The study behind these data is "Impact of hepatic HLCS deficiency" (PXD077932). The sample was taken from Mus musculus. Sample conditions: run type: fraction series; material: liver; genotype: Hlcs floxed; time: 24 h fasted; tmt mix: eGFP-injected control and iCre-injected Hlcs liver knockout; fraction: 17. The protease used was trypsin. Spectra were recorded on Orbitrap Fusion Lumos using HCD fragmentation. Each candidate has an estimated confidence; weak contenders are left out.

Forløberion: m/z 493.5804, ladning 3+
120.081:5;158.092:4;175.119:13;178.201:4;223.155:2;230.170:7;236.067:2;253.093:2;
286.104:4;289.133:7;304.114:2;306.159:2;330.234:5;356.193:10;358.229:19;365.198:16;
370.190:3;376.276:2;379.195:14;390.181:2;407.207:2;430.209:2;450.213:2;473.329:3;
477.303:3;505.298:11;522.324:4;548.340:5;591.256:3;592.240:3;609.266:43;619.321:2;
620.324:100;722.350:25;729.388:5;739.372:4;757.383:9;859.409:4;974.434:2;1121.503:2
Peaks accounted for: 175.12: y1 +R, 306.16: y2 +M, 407.21: y3 +T, 609.27: y5 +DS, 722.35: y6 +L, 859.41: y7 +H, 430.21: y7^2, 974.43: y8 +D, 1121.50: y9 +F, 358.23: b1 +(tmt)-Q, 505.30: b2 +F, 620.32: b3 +D, 757.38: b4 +H, 379.20: b4^2, 158.09: y1-NH3, 289.13: y2-NH3, 390.18: y3-NH3, 591.26: y5-H2O, 592.24: y5-NH3, 739.37: b4-H2O, 370.19: b4-H2O^2, 330.23: a1, 477.30: a2, 729.39: a4, 253.09: int(DH), 286.10: int(DST-H2O), 304.11: int(DST), 120.08: immonium F, 230.17: intact tag
Assignment: (tmt)-QFDHLDSTMR
Match confidence: 0.99
PTMs: a TMT 6/10/11-plex tag on the N-terminus
Formula: C60[13C]4H100N17[15N]O20S
Explained intensity: 86%
Source protein: Formimidoyltransferase-cyclodeaminase (Ftcd, Q91XD4)
Species: Mus musculus
Measured neutral mass: 1477.719 Da